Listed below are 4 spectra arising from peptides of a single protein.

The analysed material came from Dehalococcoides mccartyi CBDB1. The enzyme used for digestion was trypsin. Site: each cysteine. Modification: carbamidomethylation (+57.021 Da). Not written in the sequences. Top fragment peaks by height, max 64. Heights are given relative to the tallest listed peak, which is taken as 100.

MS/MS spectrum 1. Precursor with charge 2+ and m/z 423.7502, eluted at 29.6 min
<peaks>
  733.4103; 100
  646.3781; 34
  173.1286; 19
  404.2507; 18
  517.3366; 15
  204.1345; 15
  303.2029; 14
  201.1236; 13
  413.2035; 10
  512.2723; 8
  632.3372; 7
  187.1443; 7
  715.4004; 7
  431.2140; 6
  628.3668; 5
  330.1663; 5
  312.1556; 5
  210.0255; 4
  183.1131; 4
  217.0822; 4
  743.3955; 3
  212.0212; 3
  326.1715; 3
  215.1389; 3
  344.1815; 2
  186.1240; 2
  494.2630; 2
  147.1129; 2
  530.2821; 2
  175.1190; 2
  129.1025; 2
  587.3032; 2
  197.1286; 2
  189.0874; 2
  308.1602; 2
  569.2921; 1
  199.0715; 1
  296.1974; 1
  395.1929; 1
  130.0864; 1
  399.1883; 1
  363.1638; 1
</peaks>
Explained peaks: y1+ +K 147.1129; y2+ +G 204.1345; y3+ +V 303.2029; y4+ +T 404.2507; y5+ +I 517.3366; y6+ +E 646.3781; y7+ +S 733.4103; b2+ +IS 201.1236; b3+ +E 330.1663; y1-H2O+ 129.1025; y1-NH3+ 130.0864; y2-H2O+ 186.1240; y6-H2O+ 628.3668; y7-H2O+ 715.4004; b2-H2O+ 183.1131; b3-H2O+ 312.1556; a2+ 173.1286; int IT-CO 187.1443; int SE-CO 189.0874; int IT-H2O 197.1286; int SE-H2O 199.0715; int IT 215.1389; int SE 217.0822; int EIT-H2O 326.1715; int EIT 344.1815; int SEIT 431.2140
Suggested sequence: ISEITVGK
ID confidence: 0.99
Alternatives: none in contention

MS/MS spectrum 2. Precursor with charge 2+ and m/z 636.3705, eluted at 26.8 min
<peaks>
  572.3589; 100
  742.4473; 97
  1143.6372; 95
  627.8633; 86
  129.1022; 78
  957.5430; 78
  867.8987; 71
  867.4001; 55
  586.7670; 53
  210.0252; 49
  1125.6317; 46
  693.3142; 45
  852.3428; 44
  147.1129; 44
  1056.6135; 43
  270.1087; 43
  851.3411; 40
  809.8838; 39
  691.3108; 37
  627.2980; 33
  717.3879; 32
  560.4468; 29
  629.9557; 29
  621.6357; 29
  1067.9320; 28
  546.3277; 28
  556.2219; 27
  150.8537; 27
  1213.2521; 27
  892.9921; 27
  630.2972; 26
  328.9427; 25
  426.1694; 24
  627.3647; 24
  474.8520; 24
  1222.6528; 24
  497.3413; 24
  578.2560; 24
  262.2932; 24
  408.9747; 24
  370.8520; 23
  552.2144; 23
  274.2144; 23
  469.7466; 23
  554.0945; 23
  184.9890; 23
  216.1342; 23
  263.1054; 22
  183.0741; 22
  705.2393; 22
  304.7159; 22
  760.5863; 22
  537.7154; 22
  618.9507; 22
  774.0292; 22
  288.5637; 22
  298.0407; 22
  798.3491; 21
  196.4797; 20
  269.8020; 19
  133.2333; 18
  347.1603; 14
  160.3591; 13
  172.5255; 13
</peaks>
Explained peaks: y1+ +K 147.1129; y5+ 546.3277; y7+ +PV 742.4473; y9+ +NT 957.5430; y10+ +V 1056.6135; y11+ +S 1143.6372; b2+ +KS 216.1342; b11+ 1125.6317; y1-H2O+ 129.1022; b9-NH3++ 469.7466; parent-H2O++ 627.3647; parent-NH3++ 627.8633
Suggested sequence: KSVNTPVQTGIK
ID confidence: 0.99
Alternatives: none in contention

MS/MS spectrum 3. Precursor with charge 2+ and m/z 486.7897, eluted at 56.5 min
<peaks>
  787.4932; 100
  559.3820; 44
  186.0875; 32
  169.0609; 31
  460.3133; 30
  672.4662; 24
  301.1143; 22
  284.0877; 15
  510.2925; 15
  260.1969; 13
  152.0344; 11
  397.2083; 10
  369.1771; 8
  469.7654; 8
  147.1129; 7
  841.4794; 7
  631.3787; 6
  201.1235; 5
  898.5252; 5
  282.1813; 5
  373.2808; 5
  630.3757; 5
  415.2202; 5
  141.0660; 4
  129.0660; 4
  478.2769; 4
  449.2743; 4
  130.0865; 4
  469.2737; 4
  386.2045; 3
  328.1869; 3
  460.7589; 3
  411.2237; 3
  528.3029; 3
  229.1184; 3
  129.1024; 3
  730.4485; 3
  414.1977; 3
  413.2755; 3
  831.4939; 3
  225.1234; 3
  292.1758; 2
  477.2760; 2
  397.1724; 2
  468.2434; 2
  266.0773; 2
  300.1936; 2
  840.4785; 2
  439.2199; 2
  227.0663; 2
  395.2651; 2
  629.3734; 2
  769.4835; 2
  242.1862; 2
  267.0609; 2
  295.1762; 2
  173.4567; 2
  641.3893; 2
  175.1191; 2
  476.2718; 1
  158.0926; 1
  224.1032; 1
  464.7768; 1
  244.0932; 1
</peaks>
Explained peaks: y1+ +K 147.1129; y2+ +I 260.1969; y3+ +I 373.2808; y4+ +S 460.3133; y5+ +V 559.3820; y6+ +I 672.4662; y7+ +D 787.4932; b2+ +GQ 186.0875; b3+ +D 301.1143; b4+ +I 414.1977; y1-H2O+ 129.1024; y1-NH3+ 130.0865; y2-H2O+ 242.1862; y7-H2O+ 769.4835; y8-NH3+ 898.5252; y8-H2O++ 449.2743; b2-NH3+ 169.0609; b3-NH3+ 284.0877; b4-NH3+ 397.1724; a2+ 158.0926; a4+ 386.2045; parent-NH3++ 478.2769; int SI 201.1235; int DI 229.1184; int QD 244.0932; int IVS-H2O 282.1813; int IVS 300.1936; int DIV 328.1869; int IVSI 413.2755; int DIVS 415.2202
Suggested sequence: GQDIVSIIK
ID confidence: 0.99
Alternatives: none in contention

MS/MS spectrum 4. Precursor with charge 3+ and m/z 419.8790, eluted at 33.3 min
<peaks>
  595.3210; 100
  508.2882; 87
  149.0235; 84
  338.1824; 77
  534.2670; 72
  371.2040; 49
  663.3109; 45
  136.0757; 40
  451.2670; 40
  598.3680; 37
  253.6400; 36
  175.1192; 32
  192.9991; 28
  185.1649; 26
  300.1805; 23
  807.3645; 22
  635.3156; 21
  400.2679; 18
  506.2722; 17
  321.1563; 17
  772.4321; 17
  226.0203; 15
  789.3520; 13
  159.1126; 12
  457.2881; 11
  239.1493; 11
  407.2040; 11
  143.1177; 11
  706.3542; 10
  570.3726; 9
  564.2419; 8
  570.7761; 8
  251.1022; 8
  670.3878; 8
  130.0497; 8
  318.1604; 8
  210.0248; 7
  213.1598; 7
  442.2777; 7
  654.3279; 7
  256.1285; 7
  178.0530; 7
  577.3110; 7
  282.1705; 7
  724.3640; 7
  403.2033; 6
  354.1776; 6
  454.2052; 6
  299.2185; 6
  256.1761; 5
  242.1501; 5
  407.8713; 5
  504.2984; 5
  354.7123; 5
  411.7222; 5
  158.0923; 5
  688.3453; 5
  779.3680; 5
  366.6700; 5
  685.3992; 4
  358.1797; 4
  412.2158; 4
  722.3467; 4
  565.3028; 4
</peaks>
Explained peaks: y1+ +R 175.1192; y2+ +Y 338.1824; y3+ +L 451.2670; y4+ +G 508.2882; y5+ +S 595.3210; y6+ +E 724.3640; b2+ +VR 256.1761; b3+ +D 371.2040; b4+ +Y 534.2670; b5+ +E 663.3109; b7+ +SG 807.3645; y1-NH3+ 158.0923; y2-NH3+ 321.1563; y5-H2O+ 577.3110; y6-H2O+ 706.3542; y9-H2O++ 570.7761; b2-NH3+ 239.1493; b3-NH3+ 354.1776; b6-H2O++ 366.6700; b7-H2O+ 789.3520; a4+ 506.2722; a5+ 635.3156; a7+ 779.3680; int RDYE 564.2419; immonium Y 136.0757
Suggested sequence: VRDYESGLYR
ID confidence: 0.99
Alternatives: none in contention

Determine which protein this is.
ATP synthase subunit alpha (atpA, Q3ZZT9).

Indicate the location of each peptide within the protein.
GQDIVSIIK (5-13), ISEITVGK (94-101), KSVNTPVQTGIK (140-151), VRDYESGLYR (454-463).

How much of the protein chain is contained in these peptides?
Out of 503 residues, 39; that is 8%.